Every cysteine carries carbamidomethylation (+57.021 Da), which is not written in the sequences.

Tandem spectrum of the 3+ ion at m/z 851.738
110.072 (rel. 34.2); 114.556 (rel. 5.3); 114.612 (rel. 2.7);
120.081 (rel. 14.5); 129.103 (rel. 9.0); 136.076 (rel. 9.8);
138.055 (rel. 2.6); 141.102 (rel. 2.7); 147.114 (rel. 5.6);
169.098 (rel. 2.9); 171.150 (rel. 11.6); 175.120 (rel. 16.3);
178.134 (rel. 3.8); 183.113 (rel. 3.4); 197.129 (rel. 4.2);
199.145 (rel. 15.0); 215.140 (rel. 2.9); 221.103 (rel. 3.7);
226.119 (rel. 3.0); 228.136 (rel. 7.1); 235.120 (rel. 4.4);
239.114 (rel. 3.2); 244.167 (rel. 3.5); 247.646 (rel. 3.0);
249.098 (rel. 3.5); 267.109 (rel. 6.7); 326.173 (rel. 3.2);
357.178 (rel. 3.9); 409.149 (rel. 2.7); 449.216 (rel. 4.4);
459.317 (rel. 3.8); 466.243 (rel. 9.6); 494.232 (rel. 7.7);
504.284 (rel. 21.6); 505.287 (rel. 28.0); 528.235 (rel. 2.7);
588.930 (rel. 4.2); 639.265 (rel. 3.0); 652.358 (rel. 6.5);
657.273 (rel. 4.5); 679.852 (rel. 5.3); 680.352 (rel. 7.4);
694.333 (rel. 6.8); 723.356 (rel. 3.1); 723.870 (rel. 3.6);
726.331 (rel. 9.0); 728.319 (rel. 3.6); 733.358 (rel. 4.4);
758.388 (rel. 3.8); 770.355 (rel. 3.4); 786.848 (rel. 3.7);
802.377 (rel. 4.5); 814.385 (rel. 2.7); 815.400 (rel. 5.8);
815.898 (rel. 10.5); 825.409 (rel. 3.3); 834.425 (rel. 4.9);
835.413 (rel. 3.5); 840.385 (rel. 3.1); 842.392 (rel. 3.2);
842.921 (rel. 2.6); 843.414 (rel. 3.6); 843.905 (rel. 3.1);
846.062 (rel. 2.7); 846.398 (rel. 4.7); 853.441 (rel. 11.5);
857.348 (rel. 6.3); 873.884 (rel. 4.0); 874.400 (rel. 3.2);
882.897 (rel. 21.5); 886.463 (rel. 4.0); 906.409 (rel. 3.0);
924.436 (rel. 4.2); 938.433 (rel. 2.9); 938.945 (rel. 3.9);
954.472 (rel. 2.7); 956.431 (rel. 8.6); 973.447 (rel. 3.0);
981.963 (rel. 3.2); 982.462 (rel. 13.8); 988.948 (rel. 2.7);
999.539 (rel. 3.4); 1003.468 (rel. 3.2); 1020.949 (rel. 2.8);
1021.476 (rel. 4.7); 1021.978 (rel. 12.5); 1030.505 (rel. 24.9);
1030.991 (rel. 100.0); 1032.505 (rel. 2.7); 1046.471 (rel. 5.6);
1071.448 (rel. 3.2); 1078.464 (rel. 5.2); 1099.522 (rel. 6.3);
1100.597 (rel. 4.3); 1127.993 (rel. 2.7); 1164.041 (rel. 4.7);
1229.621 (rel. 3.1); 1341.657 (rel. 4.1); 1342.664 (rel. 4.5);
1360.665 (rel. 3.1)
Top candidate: LNEHPSNNW(+15.99)SPQLSYFEYRR - fairly confident
Theoretical neutral mass: 2552.1833 Da
Matched intensity: 27%
Bond coverage: 10 of 19
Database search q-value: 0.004
Organism: Homo sapiens
Measured neutral mass: 2552.192 Da
Residues the ladder does not order: L1-N2, P11-E17, Y18-R19
Fragment annotation: immonium H (110.072) | immonium F (120.081) | immonium Y (136.076) | y(1) (175.120) | b(2) (228.136) | y(3)++ (247.646) | b(3) (357.178) | internal-EYR (449.216) | a(4) (466.243) | b(4) (494.232) | y(10)++ (679.852) | y(10)++ M+1 (680.352) | y(11)++ (723.356) | y(12)-H2O++ (815.400) | y(12)-NH3++ (815.898) | prec-NH3+++ (846.062) | prec-NH3+++ M+1 (846.398) | b(8) (906.409) | y(14)++ (938.433) | y(15)-NH3++ (973.447) | y(15)++ (981.963) | y(7)-NH3 (1003.468) | y(16)-H2O++ (1021.476) | y(16)-NH3++ (1021.978) | y(10)-NH3 (1341.657) | y(10)-NH3 M+1 (1342.664)

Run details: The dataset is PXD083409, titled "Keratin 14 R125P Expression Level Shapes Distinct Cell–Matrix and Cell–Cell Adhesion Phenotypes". Species of origin: Homo sapiens. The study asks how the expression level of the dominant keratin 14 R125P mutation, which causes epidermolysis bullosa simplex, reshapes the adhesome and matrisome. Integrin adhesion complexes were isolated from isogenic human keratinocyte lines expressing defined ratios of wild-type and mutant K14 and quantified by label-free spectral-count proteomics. Protease used: trypsin. Tandem mass spectra were obtained on Q Exactive HF.